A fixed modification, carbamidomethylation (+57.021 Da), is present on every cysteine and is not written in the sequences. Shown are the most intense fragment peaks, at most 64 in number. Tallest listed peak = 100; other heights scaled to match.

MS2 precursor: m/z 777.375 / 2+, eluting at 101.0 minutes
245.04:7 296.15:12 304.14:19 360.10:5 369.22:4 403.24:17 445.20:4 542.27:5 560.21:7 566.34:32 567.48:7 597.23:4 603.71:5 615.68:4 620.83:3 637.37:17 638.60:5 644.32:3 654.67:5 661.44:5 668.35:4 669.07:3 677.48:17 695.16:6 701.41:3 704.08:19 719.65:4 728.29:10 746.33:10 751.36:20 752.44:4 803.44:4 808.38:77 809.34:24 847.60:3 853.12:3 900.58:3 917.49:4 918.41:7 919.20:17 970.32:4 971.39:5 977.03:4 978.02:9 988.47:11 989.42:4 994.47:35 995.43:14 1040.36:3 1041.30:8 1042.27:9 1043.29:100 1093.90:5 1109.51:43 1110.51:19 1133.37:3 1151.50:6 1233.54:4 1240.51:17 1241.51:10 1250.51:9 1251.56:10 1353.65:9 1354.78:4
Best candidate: VTLMDWGNAYVRE
Probability: 99%
Modified residues: none
Formula: C69H104N18O21S
Calculated mass: 1552.7344 Da
Bond coverage: 11 of 12
Source protein: Probable glutamate--tRNA ligase, cytoplasmic (gus1, O13775)
Position in protein: 577-589
Precursor neutral mass: 1552.735 Da
Stretches of unproven order: V1-T2
Fragment annotation:
b3-H2O 296.15
y2 304.14
y3 403.24
b4 445.20
b5-H2O 542.27
b5 560.21
y4 566.34
y4 iso1 567.48
y10^2 620.83
y5 637.37
y11-H2O^2 668.35
y11^2 677.48
b12^2 704.08
b6-H2O 728.29
b6 746.33
y6 751.36
y6 iso1 752.44
b7 803.44
y7 808.38
y7 iso1 809.34
b8 917.49
b9-NH3 971.39
b9 988.47
b9 iso1 989.42
y8 994.47
y8 iso1 995.43
y9 1109.51
y9 iso1 1110.51
b10 1151.50
b11-NH3 1233.54
y10 1240.51
y10 iso1 1241.51
b11 1250.51
y11 1353.65
y11 iso1 1354.78

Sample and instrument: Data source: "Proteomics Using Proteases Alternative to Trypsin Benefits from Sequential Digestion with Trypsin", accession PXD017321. Organism: Schizosaccharomyces pombe OY26. Experimental condition: strain: oy26; material: whole cell lysate; extract: in-gel digest with GluC. Proteins were cut into peptides with Glu-C. The mass spectrometer used was LTQ Orbitrap Elite, with CID as the fragmentation method. Fragment m/z values are accurate only to about 0.5.